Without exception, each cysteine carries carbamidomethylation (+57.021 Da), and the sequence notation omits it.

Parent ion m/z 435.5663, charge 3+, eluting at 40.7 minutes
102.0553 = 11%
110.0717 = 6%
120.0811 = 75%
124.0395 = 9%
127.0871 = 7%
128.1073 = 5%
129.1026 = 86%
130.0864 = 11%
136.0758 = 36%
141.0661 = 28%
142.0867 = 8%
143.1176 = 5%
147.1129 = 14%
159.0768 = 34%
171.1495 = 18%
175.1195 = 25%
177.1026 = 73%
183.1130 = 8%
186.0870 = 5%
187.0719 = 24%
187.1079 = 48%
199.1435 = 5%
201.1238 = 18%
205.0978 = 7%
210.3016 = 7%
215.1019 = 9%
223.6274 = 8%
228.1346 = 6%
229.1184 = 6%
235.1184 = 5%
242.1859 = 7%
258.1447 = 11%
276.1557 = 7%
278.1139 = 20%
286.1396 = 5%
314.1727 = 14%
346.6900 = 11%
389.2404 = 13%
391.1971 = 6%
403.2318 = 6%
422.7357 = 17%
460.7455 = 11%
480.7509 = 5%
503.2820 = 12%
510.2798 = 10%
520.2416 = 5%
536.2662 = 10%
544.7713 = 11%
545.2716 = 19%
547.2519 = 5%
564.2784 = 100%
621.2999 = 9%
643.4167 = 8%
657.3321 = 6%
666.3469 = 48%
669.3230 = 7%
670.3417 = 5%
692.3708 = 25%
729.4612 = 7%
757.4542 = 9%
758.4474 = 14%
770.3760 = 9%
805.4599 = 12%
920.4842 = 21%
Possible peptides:
- GEVVDIKPYER 99%
Mass error: -0.1 ppm
Cleavages seen: 7 of 10
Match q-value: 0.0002
Protein: Ribonuclease R (rnr, Q185A2)
Stretches of unproven order: G1-E2, P8-E10
Matched peaks:
102.0553 = 11% Imm-E
110.0717 = 6% unassigned
120.0811 = 75% unassigned
124.0395 = 9% unassigned
127.0871 = 7% unassigned
128.1073 = 5% unassigned
129.1026 = 86% unassigned
130.0864 = 11% unassigned
136.0758 = 36% Imm-Y
141.0661 = 28% unassigned
142.0867 = 8% unassigned
143.1176 = 5% unassigned
147.1129 = 14% unassigned
159.0768 = 34% a2
171.1495 = 18% unassigned
175.1195 = 25% y1
177.1026 = 73% unassigned
183.1130 = 8% unassigned
186.0870 = 5% unassigned
187.0719 = 24% b2
187.1079 = 48% unassigned
199.1435 = 5% unassigned
201.1238 = 18% unassigned
205.0978 = 7% unassigned
210.3016 = 7% unassigned
215.1019 = 9% unassigned
223.6274 = 8% unassigned
228.1346 = 6% unassigned
229.1184 = 6% unassigned
235.1184 = 5% unassigned
242.1859 = 7% unassigned
258.1447 = 11% a3
276.1557 = 7% unassigned
278.1139 = 20% unassigned
286.1396 = 5% b3
314.1727 = 14% int. VVD
346.6900 = 11% y5++
389.2404 = 13% unassigned
391.1971 = 6% unassigned
403.2318 = 6% y6++
422.7357 = 17% unassigned
460.7455 = 11% y7++
480.7509 = 5% unassigned
503.2820 = 12% unassigned
510.2798 = 10% y8++
520.2416 = 5% unassigned
536.2662 = 10% unassigned
544.7713 = 11% unassigned
545.2716 = 19% unassigned
547.2519 = 5% y4-NH3
564.2784 = 100% y4
621.2999 = 9% unassigned
643.4167 = 8% unassigned
657.3321 = 6% unassigned
666.3469 = 48% unassigned
669.3230 = 7% unassigned
670.3417 = 5% unassigned
692.3708 = 25% y5
729.4612 = 7% unassigned
757.4542 = 9% unassigned
758.4474 = 14% unassigned
770.3760 = 9% unassigned
805.4599 = 12% y6
920.4842 = 21% y7

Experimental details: The sample was obtained from Clostridioides difficile 630. Spore protein pellets in 8 M urea/100 mM NH4HCO3, sonicated, reduced (TCEP), alkylated (iodoacetamide), digested with Lys-C then trypsin, C18 desalted; nLC-1000 coupled to Q Exactive HF, DDA. Enzyme: trypsin. Mass spectrometer: Q Exactive HF. Fragmentation method: HCD.